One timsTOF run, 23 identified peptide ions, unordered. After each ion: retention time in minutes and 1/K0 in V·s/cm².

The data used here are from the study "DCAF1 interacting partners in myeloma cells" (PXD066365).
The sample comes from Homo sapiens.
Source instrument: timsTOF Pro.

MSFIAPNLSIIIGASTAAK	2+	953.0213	108.5	1.165
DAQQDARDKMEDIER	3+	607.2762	50.9	0.832
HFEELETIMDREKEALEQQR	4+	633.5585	90.9	0.860
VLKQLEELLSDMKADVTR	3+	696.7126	104.0	0.921
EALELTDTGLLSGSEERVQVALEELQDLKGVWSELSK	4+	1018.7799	118.2	0.997
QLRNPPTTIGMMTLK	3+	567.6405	70.7	0.800
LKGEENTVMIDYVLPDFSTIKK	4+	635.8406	95.5	0.887
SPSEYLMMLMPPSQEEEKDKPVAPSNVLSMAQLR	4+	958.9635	104.6	0.948
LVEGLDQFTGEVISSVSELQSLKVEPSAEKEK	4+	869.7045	109.3	1.025
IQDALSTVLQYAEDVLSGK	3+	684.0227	119.0	0.922
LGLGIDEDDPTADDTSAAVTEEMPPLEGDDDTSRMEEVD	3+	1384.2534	102.4	1.176
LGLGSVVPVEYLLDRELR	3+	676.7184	107.4	0.911
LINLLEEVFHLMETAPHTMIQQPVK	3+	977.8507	117.6	1.117
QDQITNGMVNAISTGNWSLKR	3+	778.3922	90.3	1.008
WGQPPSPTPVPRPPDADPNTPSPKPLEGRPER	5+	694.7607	66.9	0.956
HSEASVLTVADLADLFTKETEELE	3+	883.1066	115.0	0.971
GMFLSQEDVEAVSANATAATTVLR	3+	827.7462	103.4	1.102
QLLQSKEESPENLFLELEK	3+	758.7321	96.2	0.913
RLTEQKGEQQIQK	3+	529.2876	11.7	0.787
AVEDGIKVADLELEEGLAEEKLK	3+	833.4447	95.4	1.064
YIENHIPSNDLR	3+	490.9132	50.1	0.767
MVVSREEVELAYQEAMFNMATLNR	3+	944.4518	106.6	1.134
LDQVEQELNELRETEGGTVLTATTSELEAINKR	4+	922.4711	107.8	1.002